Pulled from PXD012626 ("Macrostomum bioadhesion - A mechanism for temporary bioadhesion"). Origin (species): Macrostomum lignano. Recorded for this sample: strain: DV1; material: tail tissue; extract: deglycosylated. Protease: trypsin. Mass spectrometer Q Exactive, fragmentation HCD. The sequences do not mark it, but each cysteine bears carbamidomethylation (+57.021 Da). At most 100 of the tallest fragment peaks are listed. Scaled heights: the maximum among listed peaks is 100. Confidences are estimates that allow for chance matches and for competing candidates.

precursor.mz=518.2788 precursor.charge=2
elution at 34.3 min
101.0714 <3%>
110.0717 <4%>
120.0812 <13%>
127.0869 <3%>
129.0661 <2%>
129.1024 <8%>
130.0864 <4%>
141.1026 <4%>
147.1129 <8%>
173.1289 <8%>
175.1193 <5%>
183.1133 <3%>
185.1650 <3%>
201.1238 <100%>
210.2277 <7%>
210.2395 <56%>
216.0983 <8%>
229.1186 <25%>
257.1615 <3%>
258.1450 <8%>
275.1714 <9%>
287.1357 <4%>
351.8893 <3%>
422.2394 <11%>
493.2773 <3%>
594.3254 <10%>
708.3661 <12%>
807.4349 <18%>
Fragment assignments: 101.0714 is imm(Q) | 120.0812 is imm(F) | 129.1024 is y1-H2O | 130.0864 is y1-NH3 | 147.1129 is y1 | 201.1238 is a2 | 216.0983 is int NT | 229.1186 is b2 | 257.1615 is y2-H2O | 258.1450 is y2-NH3 | 275.1714 is y2 | 287.1357 is int NTA | 422.2394 is y3 | 493.2773 is y4 | 594.3254 is y5 | 708.3661 is y6 | 807.4349 is y7
Best candidate: DIVNTAFQK
Estimated probability: 99%
PTMs: none; Calculated mass: 1034.5397 Da; Precursor mass error: +3.3 ppm; Intensity explained: 72%; Bond coverage: 7 of 8; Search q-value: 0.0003; Neutral mass: 1034.543 Da